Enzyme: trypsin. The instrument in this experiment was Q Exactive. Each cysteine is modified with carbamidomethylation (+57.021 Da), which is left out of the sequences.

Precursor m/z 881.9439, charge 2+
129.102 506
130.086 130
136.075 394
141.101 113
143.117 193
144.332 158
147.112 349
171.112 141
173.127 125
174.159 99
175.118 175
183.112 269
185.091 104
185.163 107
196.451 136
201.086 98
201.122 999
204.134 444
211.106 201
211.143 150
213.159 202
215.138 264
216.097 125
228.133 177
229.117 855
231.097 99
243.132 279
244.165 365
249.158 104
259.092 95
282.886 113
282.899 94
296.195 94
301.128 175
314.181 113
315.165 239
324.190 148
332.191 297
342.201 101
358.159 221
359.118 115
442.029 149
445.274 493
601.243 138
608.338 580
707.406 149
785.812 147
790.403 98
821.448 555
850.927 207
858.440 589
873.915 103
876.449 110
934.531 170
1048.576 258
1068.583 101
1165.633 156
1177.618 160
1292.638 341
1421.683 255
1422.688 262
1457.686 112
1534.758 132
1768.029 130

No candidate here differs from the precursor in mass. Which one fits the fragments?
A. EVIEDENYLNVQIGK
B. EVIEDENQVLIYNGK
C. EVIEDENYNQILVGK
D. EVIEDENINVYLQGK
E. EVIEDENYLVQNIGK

D
Matched ions (b and y): 11 for A, 11 for B, 10 for C, 15 for D and 10 for E.

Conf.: 99%
Assignments: 201.122 [a2], 229.117 [b2], 608.338 [y5], 821.448 [y7], 129.102 [y1-H2O], 445.274 [y4], 204.134 [y2], 136.075 [imm Y], 147.112 [y1], 1292.638 [y11], 332.191 [y3], 243.132 [internal IE], 215.138 [internal IE-CO], 1422.688 [y12 M+1], 1048.576 [y9], 1421.683 [y12], 315.165 [y3-NH3], 358.159 [internal IED], 213.159 [internal VI], 211.106 [b2-H2O], 228.133 [internal NI], 934.531 [y8], 1177.618 [y10], 707.406 [y6], 324.190 [b3-H2O], 1534.758 [y13], 130.086 [y1-NH3], 359.118 [internal DEN], 314.181 [y3-H2O], 185.163 [internal VI-CO], 342.201 [b3]